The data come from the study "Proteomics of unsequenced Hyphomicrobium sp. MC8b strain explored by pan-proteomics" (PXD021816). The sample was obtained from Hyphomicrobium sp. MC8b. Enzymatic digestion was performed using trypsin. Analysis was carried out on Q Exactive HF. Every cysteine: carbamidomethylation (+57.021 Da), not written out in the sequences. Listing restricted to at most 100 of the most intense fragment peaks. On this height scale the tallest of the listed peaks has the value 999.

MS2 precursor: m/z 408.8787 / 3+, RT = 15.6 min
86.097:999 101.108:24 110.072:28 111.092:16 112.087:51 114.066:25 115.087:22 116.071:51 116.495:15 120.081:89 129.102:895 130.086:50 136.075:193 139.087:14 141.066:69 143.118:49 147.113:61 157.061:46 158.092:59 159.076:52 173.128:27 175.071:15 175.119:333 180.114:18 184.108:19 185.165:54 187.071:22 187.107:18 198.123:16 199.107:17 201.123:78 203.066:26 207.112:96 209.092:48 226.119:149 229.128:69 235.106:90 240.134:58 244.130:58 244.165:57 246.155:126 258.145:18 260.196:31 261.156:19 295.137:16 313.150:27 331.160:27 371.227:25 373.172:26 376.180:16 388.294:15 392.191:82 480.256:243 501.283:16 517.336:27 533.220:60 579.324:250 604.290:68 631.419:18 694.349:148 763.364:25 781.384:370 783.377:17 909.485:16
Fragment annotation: 86.097 is imm L/I, 101.108 is imm K, 112.087 is imm R-NH3, 136.075 is imm Y, 158.092 is y1-NH3, 173.128 is a2, 175.071 is internal-SD-CO, 175.119 is y1, 201.123 is b2, 203.066 is internal-SD, 207.112 is internal-AY-CO, 229.128 is y2-NH3, 235.106 is internal-AY, 244.130 is internal-DK, 246.155 is y2, 313.150 is internal-SDK-H2O, 331.160 is internal-SDK, 373.172 is internal-SDVA, 392.191 is y3-NH3, 480.256 is y4, 579.324 is y5, 694.349 is y6, 781.384 is y7, 909.485 is y8
Putative peptide: ISDKSDVAYAR
ID confidence: 0.99
Alternatives: none
Calculated monoisotopic mass: 1223.6146 Da
Error: -0.3 ppm
Matched intensity: 60%
Residues whose order the peaks leave open: I1-S2, A8-Y9